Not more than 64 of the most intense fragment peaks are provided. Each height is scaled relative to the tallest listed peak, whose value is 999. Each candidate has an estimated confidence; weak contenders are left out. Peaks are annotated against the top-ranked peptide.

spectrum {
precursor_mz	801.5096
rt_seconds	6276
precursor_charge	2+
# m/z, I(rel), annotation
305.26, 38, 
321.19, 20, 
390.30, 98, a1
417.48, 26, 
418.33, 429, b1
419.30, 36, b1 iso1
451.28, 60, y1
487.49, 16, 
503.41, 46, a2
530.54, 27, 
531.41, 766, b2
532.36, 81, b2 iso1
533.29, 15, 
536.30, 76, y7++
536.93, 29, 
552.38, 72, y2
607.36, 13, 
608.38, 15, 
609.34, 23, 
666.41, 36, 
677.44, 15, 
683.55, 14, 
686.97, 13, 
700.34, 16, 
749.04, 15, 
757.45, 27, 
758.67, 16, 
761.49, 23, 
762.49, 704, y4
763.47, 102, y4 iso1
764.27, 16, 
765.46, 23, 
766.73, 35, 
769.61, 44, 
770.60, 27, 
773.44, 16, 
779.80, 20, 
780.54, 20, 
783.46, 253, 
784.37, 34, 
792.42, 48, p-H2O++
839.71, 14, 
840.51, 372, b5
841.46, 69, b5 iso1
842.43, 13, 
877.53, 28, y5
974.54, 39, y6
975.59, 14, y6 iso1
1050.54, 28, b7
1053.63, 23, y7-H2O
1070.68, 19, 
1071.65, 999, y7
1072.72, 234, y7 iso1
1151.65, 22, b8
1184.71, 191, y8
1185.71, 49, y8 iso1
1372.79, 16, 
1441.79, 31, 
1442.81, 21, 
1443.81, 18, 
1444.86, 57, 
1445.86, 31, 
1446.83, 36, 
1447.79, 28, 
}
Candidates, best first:
1. [TMTpro]-IIPPDPITK[TMTpro] [firm]
PTMs: a TMTpro tag on the N-terminus and a TMTpro tag on K9 | Chemical formula: C63[13C]14H130N12[15N]4O19 | Calculated mass: 1601.0049 Da | Precursor error: -0.2 ppm | Protein: Mediator of RNA polymerase II transcription subunit 14 (MED14, O60244) | Neutral mass: 1601.005 Da

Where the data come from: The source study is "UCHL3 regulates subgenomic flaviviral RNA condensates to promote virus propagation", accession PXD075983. The specimen is from Homo sapiens. Sample conditions: strain: HEK293; material: streptavidin pulldown of cell lysate; extract: biotinylated proteins (BASU proximity labelling, streptavidin enrichment); mixed conditions: ZIKV sfRNA-BoxB or control RNA motif, Zika virus or mock infection. Digestion: trypsin. Peptides were fragmented with CID and the spectra were recorded on Q Exactive HF. MS2 resolution: low (0.5 m/z tolerance).